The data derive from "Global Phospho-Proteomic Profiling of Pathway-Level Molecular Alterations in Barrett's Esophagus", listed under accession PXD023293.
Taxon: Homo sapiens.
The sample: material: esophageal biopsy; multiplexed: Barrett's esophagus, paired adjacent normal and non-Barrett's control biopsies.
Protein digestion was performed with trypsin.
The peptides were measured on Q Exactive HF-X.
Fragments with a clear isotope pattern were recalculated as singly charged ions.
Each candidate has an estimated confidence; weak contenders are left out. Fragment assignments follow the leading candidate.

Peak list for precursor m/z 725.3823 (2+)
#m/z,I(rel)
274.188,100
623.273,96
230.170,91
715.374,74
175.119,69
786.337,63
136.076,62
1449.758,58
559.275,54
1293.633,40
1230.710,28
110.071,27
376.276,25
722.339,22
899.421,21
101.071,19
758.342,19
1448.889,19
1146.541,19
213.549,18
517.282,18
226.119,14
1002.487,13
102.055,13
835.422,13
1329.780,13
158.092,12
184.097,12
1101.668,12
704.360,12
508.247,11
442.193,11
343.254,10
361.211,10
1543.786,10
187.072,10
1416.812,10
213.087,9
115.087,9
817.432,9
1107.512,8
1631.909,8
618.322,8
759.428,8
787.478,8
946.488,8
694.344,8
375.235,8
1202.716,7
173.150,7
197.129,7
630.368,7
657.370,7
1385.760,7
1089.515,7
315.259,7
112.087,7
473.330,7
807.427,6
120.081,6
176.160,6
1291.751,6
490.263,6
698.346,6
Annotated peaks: 175.119 y1; 375.235 y3; 1107.512 y9; 343.254 b1; 704.360 b4; 946.488 b6; 158.092 y1-17; 315.259 a1; 1449.758 precursor; 102.055 Imm-E; 112.087 Imm-R-17; 230.170 cleaved tag
Matches:
1. (+229.16)-LC(+57.02)NSLEESIR - strong, 90%
Modified residues: a TMT 6/10/11-plex tag on the N-terminus and carbamidomethylation on C2 | Theoretical neutral mass: 1448.7496 Da | Precursor mass error: +0.3 ppm | Cleavages seen: 5 of 9 | Protein match: Regulator of nonsense transcripts 2 (UPF2, Q9HAU5) | Species: Homo sapiens | Order not shown by the fragments: C2-S4, L5-E6, S8-I9